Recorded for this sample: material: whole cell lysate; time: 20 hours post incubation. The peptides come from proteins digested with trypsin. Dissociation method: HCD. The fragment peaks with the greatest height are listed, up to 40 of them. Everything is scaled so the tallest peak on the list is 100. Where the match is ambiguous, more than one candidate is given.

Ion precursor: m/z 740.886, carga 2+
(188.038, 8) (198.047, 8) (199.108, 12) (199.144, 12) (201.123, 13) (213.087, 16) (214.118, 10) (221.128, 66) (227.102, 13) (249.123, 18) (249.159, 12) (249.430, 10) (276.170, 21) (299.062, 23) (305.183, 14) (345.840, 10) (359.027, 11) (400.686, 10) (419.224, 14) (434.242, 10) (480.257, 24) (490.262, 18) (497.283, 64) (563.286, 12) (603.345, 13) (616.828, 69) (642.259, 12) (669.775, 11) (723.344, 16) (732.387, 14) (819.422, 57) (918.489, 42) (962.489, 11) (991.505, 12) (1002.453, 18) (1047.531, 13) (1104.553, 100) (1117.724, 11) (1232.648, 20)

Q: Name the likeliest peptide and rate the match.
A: TFKGEVSEIANSAK, probability 99%

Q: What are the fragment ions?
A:
201.123	y_2-NH3
221.128	a_2
249.123	b_2
276.170	int(FK)
305.183	y_3
419.224	y_4
434.242	b_4
490.262	y_5
563.286	b_5
603.345	y_6
616.828	y_12++
732.387	y_7
819.422	y_8
918.489	y_9
991.505	b_9
1047.531	y_10
1104.553	y_11
1232.648	y_12

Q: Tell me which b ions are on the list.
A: b2, b4, b5 and b9.

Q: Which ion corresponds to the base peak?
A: Peak at m/z 1104.553, assigned y_11: the last 11 residues (GEVSEIANSAK), charge 1+.